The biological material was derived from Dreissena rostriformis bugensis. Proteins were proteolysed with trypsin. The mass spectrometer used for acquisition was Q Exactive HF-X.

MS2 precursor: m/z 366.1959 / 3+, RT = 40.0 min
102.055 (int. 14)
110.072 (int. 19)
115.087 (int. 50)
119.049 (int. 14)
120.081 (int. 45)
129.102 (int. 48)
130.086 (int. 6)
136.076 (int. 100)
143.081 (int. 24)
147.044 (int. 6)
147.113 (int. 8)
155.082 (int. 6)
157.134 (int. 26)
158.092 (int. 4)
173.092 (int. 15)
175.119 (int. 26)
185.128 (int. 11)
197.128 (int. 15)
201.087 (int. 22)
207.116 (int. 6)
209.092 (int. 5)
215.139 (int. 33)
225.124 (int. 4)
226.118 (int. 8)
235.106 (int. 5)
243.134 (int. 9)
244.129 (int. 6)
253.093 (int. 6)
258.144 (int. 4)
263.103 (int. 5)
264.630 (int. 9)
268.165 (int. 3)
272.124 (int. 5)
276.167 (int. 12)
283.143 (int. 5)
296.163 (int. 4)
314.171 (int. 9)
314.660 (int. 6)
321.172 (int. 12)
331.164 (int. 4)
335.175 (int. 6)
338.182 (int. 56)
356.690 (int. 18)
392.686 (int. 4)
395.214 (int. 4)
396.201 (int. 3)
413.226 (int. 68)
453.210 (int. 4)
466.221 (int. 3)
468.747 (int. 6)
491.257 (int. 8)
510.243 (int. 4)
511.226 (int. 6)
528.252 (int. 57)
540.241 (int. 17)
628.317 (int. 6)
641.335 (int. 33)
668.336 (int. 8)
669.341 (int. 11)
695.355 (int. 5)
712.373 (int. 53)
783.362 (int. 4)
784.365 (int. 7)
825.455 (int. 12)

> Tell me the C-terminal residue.
That is arginine (R).

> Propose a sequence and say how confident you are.
AAELAIDHTR (confidence 99%)

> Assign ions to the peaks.
ion	m/z
y1	175.119
y2	276.167
y3	413.226
y3(2+)	207.116
y4	528.252
y4(2+)	264.630
y5	641.335
y5(2+)	321.172
y6	712.373
y6(2+)	356.690
y7	825.455
b2	143.081
b3	272.124
y1-17	158.092
y3-18	395.214
y3-17	396.201
y4-18	510.243
y4-17	511.226
y8-18(2+)	468.747
a2	115.087
a3	244.129
internal-LA-28	157.134
internal-AE-28	173.092
internal-LA	185.128
internal-AE	201.087
internal-EL-28	215.139
internal-EL-18	225.124
internal-EL	243.134
internal-DH	253.093
internal-AEL-18	296.163
internal-AEL	314.171
imm E	102.055
imm H	110.072

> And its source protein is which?
VWFA domain-containing protein (DPMN_078501, A0A9D3YQP6, Dreissena polymorpha), residues 290 to 299.

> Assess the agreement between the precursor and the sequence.
Expected m/z 366.1964; deviation -1.3 ppm.